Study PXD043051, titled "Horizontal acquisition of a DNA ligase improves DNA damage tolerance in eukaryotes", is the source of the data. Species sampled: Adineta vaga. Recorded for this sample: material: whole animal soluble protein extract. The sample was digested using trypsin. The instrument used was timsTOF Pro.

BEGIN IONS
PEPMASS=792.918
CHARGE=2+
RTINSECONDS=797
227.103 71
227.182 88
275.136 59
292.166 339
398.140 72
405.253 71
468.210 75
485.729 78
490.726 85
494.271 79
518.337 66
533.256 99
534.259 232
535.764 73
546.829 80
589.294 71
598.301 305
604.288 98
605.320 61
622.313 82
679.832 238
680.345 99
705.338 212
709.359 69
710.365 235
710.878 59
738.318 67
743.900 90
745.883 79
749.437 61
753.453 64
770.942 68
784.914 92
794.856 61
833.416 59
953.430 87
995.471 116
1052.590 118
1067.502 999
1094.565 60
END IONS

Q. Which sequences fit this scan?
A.
1. LLYKPHQTAPC[+57.0215]TR [firm, 99%]

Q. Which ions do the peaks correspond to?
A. {"y9": 1067.50, "internal YK": 292.17, "y10++": 598.30, "y11++": 679.83, "y9++": 534.26, "y6": 705.34, "b9": 1052.59, "y4": 533.26, "y5": 604.29, "y8-NH3": 953.43, "y8++": 485.73, "internal LYK": 405.25, "y10-H2O++": 589.29, "b4": 518.34}

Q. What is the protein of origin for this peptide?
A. RNA helicase (EDS130_LOCUS19975, A0A814P4K6, Adineta ricciae), residues 233 to 245 (shared; other genes: 8).

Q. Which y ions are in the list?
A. y4, y5, y6, y8, y9, y10 and y11.

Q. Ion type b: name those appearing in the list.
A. b4 and b9.